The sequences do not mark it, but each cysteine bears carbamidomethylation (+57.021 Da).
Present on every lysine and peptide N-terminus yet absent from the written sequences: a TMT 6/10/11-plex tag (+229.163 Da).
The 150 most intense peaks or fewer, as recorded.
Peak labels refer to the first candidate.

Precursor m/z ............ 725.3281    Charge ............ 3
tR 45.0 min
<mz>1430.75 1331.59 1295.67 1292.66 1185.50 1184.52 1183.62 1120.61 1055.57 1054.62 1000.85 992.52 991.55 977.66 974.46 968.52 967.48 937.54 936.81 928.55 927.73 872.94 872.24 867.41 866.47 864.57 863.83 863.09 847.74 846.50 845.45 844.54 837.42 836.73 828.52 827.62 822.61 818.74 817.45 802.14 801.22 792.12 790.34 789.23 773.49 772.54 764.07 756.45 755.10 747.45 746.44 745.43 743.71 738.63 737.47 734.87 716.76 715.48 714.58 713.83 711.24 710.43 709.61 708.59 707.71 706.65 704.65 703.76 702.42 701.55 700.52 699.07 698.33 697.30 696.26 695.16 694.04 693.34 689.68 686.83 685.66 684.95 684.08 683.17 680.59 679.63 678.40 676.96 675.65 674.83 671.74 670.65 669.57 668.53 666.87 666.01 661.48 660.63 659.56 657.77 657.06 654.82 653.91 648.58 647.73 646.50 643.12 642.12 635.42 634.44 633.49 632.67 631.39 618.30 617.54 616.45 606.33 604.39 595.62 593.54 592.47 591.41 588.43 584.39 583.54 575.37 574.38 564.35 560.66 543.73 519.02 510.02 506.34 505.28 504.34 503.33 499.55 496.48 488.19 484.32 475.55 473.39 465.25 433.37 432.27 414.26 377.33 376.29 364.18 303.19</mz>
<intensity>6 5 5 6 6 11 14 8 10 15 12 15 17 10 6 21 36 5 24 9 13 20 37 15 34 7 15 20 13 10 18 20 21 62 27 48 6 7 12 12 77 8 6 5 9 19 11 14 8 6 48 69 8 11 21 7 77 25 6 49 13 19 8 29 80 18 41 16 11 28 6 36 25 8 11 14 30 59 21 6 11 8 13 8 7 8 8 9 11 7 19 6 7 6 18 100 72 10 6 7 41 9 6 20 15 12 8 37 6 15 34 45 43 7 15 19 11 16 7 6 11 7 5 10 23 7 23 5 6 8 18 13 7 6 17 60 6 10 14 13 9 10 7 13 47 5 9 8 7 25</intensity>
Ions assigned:
303.19  y2 +QR
432.27  y3 +E
503.33  y4 +A
574.38  y5 +A
631.39  y6 +G
745.43  y7 +N
844.54  y8 +V
991.55  y9 +M(+15.99)
496.48  y9++
1120.61  y10 +E
604.39  y11++ +S
654.82  y12++ +T
377.33  b1 +M(+15.99)
606.33  b4 +AGT
737.47  b5 +M
866.47  b6 +E
967.48  b7 +T
1054.62  b8 +S
1183.62  b9 +E
592.47  b9++
666.01  b10++ +M(+15.99)
715.48  b11++ +V
772.54  b12++ +N
801.22  b13++ +G
836.73  b14++ +A
872.24  b15++ +A
414.26  y3-H2O
974.46  y9-NH3
588.43  b4-H2O
657.06  b10-H2O++
827.62  b14-H2O++
863.09  b15-H2O++
433.37  y3 iso1
504.34  y4 iso1
575.37  y5 iso1
738.63  b5 iso1
867.41  b6 iso1
968.52  b7 iso1
1055.57  b8 iso1
1184.52  b9 iso1
Proposed sequence: M(+15.99)AGTMETSEM(+15.99)VNGAAEQR
Estimated probability: 0.90
Lower-ranked matches: MAGTM(+15.99)ETSEM(+15.99)VNGAAEQR (confidence 0.05)
Too few site-determining ions to place the modification firmly.
Modifications: oxidation on M1 and oxidation on M10
Formula: C82[13C]4H145N24[15N]O34S3
Monoisotopic mass: 2172.9652 Da
Error: -1.3 ppm
Backbone bonds with an ion: 14 of 17
Source protein: Spectrin beta chain, non-erythrocytic 1 (Sptbn1, Q62261)
Residues: 2140-2157
Protein's organism: Mus musculus
Precursor neutral mass: 2172.962 Da
Stretches of unproven order: A2-T4, Q17-R18

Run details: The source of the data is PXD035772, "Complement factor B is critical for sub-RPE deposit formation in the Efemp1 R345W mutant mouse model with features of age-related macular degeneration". In terms of species, the sample is from Mus musculus. Digested with trypsin. Fragmentation by CID; spectra measured on Orbitrap Fusion Lumos. Fragments were measured at unit resolution, so match them within 0.5 m/z.